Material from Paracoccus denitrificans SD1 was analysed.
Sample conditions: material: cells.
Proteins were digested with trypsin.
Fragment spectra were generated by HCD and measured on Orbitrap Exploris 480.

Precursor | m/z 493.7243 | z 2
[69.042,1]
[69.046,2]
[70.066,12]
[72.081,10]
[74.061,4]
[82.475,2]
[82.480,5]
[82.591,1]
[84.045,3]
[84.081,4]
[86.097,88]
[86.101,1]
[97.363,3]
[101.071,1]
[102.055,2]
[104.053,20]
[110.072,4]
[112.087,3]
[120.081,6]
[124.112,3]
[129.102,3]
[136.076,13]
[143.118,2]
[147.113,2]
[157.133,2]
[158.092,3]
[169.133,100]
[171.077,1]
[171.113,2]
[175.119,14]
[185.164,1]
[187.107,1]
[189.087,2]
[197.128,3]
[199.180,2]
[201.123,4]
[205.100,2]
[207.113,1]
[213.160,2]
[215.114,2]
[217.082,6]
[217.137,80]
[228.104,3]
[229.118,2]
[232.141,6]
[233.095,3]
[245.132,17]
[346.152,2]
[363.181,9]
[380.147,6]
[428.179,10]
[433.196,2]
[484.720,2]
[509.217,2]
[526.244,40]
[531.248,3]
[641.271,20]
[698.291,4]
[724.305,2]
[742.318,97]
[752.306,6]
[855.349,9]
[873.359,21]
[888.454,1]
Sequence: LMTDYMGR, 0.99
Elemental formula: C41H67N11O13S2 | Precursor mass error: -2.1 ppm | Matched intensity: 70% | Bond coverage: 7 of 7 | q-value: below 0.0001 | Neutral mass: 985.434 Da | Stretches of unproven order: none
Peak identities:
742.318: y6
86.097: immonium L/I
217.137: a2
526.244: y4
873.359: y7
641.271: y5
104.053: immonium M
245.132: b2
175.119: y1
136.076: immonium Y
428.179: y7-H2O++
363.181: y3
855.349: y7-H2O
232.141: y2
380.147: internal-TDY
217.082: internal-TD
74.061: immonium T
233.095: internal-MT
158.092: y1-NH3
112.087: immonium R-NH3
205.100: internal-MT-CO
724.305: y6-H2O
484.720: prec-H2O++
215.114: y2-NH3
346.152: y3-NH3
509.217: y4-NH3
189.087: internal-TD-CO